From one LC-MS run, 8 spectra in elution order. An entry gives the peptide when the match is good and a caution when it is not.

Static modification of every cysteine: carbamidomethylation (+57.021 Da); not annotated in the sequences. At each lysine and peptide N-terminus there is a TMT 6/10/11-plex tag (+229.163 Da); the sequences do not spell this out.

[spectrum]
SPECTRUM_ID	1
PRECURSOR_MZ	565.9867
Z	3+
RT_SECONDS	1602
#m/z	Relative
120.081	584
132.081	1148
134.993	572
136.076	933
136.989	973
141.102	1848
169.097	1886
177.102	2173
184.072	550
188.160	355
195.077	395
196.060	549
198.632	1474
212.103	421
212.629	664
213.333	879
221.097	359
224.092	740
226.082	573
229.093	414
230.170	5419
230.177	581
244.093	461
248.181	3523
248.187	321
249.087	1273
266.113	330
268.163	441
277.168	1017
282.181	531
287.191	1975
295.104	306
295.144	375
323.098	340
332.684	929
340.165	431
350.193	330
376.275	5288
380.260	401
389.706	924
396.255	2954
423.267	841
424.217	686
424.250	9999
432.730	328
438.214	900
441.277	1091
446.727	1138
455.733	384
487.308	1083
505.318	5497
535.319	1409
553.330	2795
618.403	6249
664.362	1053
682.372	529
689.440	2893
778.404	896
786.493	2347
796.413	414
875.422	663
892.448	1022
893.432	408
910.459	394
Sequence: none found
Neutral mass: 1694.938 Da

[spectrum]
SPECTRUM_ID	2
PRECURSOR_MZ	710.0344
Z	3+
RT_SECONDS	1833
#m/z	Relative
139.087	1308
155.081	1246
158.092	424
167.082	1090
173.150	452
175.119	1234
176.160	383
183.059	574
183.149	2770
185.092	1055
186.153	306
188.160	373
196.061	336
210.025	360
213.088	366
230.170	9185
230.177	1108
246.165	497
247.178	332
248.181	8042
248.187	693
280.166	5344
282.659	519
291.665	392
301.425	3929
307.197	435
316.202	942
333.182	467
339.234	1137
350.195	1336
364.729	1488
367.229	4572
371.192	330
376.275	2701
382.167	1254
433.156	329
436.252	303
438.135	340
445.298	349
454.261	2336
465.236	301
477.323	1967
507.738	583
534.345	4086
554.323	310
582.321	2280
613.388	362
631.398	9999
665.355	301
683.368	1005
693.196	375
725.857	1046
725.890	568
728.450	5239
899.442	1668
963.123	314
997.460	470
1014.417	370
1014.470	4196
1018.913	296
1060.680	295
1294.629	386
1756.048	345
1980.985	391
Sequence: HSQTTDDP(ox)LCPPGTK [75%]
Neutral mass: 2127.081 Da
Peak identities:
  155.081 internal PG
  230.170 cleaved tag
  282.659 b3-18^2
  291.665 b3^2
  307.197 y4-18^2
  316.202 y4^2
  333.182 b4-18^2
  339.234 a1
  364.729 y5^2
  367.229 b1
  376.275 y1
  433.156 internal TTDD
  436.252 b2-18
  454.261 b2
  477.323 y2
  507.738 b7^2
  534.345 y3
  554.323 a3
  582.321 b3
  613.388 y4-18
  631.398 y4
  665.355 b4-18
  683.368 b4
  728.450 y5
  899.442 b6
  1014.470 b7

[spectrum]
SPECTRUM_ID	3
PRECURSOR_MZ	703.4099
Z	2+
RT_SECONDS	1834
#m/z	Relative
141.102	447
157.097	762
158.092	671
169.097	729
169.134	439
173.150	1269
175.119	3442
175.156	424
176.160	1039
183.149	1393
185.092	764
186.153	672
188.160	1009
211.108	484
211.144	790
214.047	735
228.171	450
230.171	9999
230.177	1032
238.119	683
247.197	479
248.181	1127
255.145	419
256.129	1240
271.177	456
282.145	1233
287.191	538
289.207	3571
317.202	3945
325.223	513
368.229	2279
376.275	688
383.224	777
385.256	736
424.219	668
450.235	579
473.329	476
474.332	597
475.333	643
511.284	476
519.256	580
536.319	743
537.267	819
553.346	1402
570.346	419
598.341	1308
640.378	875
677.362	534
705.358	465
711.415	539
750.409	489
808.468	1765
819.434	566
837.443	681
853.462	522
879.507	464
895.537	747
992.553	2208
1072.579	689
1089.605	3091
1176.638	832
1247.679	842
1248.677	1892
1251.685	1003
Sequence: H(ox)QPAASPVVVR [40%]
Neutral mass: 1404.805 Da
Peak identities:
  158.092 y1-17
  175.119 y1
  230.171 cleaved tag
  383.224 b1
  511.284 b2
  750.409 b5
  819.434 b6-18
  837.443 b6
  895.537 y9

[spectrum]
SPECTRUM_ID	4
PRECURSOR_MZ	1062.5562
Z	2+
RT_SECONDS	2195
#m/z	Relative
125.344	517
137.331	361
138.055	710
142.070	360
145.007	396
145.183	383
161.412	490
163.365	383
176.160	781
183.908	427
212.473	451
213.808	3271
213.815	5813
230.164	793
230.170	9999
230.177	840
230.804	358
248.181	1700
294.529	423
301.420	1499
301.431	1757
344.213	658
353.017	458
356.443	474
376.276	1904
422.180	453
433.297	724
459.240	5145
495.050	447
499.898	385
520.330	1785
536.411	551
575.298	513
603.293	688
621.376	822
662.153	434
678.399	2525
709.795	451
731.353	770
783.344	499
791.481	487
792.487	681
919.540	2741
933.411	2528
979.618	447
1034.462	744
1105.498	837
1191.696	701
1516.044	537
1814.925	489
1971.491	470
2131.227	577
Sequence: NDGSQSDTAVGALGTSGK as its M+1 isotope [99%]
Mods: only the fixed ones; Bonds covered: 14 of 17; Taxon: Mus musculus; Neutral mass: 2123.098 Da (M+1 peak)
Peak identities:
  230.170 cleaved tag
  344.213 b1
  376.276 y1
  433.297 y2
  459.240 b2
  520.330 y3
  575.298 a4
  603.293 b4
  621.376 y4
  678.399 y5
  731.353 b5
  791.481 y6
  792.487 y6 M+1
  919.540 y8
  933.411 b7
  1034.462 b8
  1105.498 b9

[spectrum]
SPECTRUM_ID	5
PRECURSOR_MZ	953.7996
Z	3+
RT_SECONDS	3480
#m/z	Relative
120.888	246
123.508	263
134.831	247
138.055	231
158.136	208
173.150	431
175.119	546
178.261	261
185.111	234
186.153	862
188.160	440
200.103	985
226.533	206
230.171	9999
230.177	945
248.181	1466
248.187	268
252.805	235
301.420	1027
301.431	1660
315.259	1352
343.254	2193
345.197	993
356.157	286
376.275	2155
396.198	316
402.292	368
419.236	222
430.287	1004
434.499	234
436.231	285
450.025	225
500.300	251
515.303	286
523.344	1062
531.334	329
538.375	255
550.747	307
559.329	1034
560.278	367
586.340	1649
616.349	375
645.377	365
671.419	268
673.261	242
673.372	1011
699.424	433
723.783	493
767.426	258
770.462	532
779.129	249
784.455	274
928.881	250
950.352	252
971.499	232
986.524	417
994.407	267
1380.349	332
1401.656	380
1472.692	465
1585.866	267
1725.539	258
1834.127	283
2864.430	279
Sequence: LSEGGPGSGMENGREEEENFFK as its M+1 isotope [85%]; else LSEGGPGSGMEN(deam)GREEEENFFK [5%]
Either deamidation, or the instrument picked a heavier isotope.
Mods: only the fixed ones; Bonds covered: 9 of 21; Taxon: Mus musculus; Neutral mass: 2858.377 Da (M+1 peak)
Peak identities, taking the likeliest candidate:
  230.171 cleaved tag
  315.259 a1
  343.254 b1
  376.275 y1
  402.292 a2
  430.287 b2
  523.344 y2
  531.334 a3
  559.329 b3
  616.349 b4
  645.377 a5
  673.372 b5
  767.426 y4-17
  784.455 y4
  971.499 b9

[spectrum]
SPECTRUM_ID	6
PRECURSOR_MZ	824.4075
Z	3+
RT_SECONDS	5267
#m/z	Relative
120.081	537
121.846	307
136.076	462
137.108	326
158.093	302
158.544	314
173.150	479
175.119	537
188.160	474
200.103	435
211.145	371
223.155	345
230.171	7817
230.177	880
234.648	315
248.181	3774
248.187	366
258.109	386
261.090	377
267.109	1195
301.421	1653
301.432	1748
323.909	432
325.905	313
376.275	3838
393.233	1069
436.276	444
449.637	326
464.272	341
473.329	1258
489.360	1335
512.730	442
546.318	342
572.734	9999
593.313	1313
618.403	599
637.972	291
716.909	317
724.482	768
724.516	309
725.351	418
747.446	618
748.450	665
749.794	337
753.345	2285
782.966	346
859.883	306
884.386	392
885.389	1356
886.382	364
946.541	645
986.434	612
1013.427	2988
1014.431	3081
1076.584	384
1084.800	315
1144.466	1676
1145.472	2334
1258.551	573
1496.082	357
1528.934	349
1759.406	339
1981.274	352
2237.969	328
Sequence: YAECMEMLHEAQEELK as its M+2 isotope [99%]
Mods: only the fixed ones; Bonds covered: 12 of 15; Neutral mass: 2470.201 Da (M+2 peak)
Peak identities:
  136.076 Y immonium
  230.171 cleaved tag
  376.275 y1
  393.233 b1
  436.276 a2
  464.272 b2
  489.360 y2
  593.313 b3
  618.403 y3
  725.351 a4
  747.446 y4
  748.450 y4 M+1
  753.345 b4
  884.386 b5
  885.389 b5 M+1
  946.541 y6
  1013.427 b6
  1014.431 b6 M+1
  1144.466 b7
  1145.472 b7 M+1

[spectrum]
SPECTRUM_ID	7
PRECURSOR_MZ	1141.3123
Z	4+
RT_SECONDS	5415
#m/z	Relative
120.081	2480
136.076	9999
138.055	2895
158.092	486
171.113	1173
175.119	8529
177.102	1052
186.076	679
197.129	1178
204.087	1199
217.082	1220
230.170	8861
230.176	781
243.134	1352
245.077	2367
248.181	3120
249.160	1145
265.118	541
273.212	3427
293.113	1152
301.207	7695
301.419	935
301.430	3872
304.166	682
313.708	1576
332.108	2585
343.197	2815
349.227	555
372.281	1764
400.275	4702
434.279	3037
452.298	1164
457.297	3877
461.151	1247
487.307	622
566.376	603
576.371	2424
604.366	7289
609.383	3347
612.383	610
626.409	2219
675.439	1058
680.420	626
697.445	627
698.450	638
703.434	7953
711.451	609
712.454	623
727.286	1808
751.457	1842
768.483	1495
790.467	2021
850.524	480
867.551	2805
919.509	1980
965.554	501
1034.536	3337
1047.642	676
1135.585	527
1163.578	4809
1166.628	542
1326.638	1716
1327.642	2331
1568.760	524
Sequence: AVGFVSEDEYLEIQGITREQSGEYECSASNDVAAPVVRR as its M+2 isotope [85%]
Mods: only the fixed ones; Bonds covered: 16 of 38; Taxon: Mus musculus; Neutral mass: 4561.220 Da (M+2 peak)
Peak identities:
  120.081 F immonium
  136.076 Y immonium
  158.092 y1-17
  171.113 internal GI
  175.119 y1
  197.129 internal PV
  217.082 internal SE
  230.170 cleaved tag
  243.134 internal LE
  245.077 internal ED
  265.118 internal EY-28
  273.212 a1
  293.113 internal EY
  301.207 b1
  304.166 internal VGF
  313.708 y5^2
  332.108 internal SED
  349.227 y6^2
  372.281 a2
  400.275 b2
  434.279 y8^2
  452.298 internal PVVR
  457.297 b3
  461.151 internal SEDE
  576.371 a4
  604.366 b4
  609.383 y5-17
  626.409 y5
  675.439 a5
  680.420 y6-17
  697.445 y6
  698.450 y6 M+1
  703.434 b5
  751.457 y7-17
  768.483 y7
  790.467 b6
  850.524 y8-17
  867.551 y8
  919.509 b7
  965.554 y9-17
  1034.536 b8
  1135.585 a9
  1163.578 b9
  1166.628 y11-17
  1326.638 b10
  1327.642 b10 M+1
  1568.760 b12

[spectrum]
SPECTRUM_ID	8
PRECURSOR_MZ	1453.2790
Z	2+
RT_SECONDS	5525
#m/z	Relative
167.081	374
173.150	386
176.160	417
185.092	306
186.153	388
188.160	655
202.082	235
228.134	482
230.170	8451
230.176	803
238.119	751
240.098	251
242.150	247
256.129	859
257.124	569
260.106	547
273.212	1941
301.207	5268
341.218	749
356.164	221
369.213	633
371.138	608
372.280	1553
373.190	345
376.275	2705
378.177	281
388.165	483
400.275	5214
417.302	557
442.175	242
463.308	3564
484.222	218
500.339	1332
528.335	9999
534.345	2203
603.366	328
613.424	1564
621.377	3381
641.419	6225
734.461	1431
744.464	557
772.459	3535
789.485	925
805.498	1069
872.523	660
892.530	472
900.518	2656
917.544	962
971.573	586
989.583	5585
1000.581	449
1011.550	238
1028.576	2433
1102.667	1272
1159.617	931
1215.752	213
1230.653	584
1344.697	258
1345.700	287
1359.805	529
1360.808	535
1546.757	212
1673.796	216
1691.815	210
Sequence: AVQLMQQMANSN(deam)GSILPSALSASK [90%]
Mods: deamidation on N12; Bonds covered: 21 of 23; Taxon: Mus musculus; Neutral mass: 2904.543 Da
Peak identities:
  167.081 internal PS-18
  185.092 internal PS
  202.082 internal NS
  228.134 internal VQ
  230.170 cleaved tag
  238.119 internal PSA-18
  242.150 internal QL
  256.129 internal PSA
  257.124 internal QQ
  260.106 internal MQ
  273.212 a1
  301.207 b1
  341.218 internal VQL
  369.213 internal LPSA
  372.280 a2
  373.190 internal QLM
  376.275 y1
  388.165 internal MQQ
  400.275 b2
  463.308 y2
  500.339 a3
  528.335 b3
  534.345 y3
  603.366 y4-18
  613.424 a4
  621.377 y4
  641.419 b4
  734.461 y5
  744.464 a5
  772.459 b5
  805.498 y6
  872.523 a6
  892.530 y7
  900.518 b6
  971.573 y8-18
  989.583 y8
  1000.581 a7
  1011.550 b7-17
  1028.576 b7
  1102.667 y9
  1159.617 b8
  1215.752 y10
  1230.653 b9
  1344.697 b10
  1345.700 b10 M+1
  1359.805 y12
  1360.808 y12 M+1
  1546.757 b12
  1673.796 b14-17

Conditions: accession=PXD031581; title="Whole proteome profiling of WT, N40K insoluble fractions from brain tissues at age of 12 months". Source species: Mus musculus. Recorded for this sample: run type: fraction series; material: hippocampus; time: 12 months of age; extract: RIPA-insoluble fraction (8 M urea, 2% SDS); tmt mix: wild type and N40K transgenic; fraction: 32. Protease: trypsin. Instrument and fragmentation method: Q Exactive HF, HCD.